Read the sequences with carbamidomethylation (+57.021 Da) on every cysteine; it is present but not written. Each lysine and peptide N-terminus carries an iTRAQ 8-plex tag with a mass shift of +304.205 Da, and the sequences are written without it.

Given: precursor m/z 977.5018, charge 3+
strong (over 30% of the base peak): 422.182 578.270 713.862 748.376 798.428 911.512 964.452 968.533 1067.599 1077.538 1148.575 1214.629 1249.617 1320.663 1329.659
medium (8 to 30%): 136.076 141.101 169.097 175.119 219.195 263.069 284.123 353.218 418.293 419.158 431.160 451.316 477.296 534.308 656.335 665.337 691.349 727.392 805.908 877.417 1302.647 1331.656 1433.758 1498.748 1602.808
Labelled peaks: 175.119 [y1+ +R] | 422.182 [y3+ +SC] | 578.270 [y5+ +GV] | 691.349 [y6+ +L] | 748.376 [y7+ +G] | 877.417 [y8+ +E] | 964.452 [y9+ +S] | 1077.538 [y10+ +I] | 1148.575 [y11+ +A] | 1249.617 [y12+ +T] | 1320.663 [y13+ +A] | 1433.758 [y14+ +L] | 477.296 [b2+ +TA] | 727.392 [b4+ +SY] | 798.428 [b5+ +A] | 911.512 [b6+ +L] | 968.533 [b7+ +G] | 1067.599 [b8+ +V] | 1214.629 [b9+ +M(ox)] | 1329.659 [b10+ +D] | 1302.647 [y13-H2O+] | 141.101 [int. PA-CO] | 169.097 [int. PA] | 263.069 [int. M(ox)D] | 284.123 [int. DPA] | 353.218 [int. PALA] | 419.158 [int. GVM(ox)D] | 431.160 [int. M(ox)DPA] | 136.076 [Y immonium]
Ranked matches:
  TASYALGVM(ox)DPALATAISEGLGVSCR: 0.99
Modifications: oxidation on M9 | Calculated mass: 2929.4832 Da | Precursor mass error: +0.1 ppm | Protein match: Nucleolar protein 56 (PTTT1_LOCUS44610, A0A8J9TDF4) | Location: 96-121 | Protein's organism: Phaeodactylum tricornutum | Residues the ladder does not order: T1-A2, S3-Y4, P11-A12, G22-V23, S24-C25

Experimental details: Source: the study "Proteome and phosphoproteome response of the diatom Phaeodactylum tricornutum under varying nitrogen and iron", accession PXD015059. Material from Phaeodactylum tricornutum was analysed. Conditions of this sample: material: cells. The protease here was trypsin. Source instrument: LTQ Orbitrap Velos.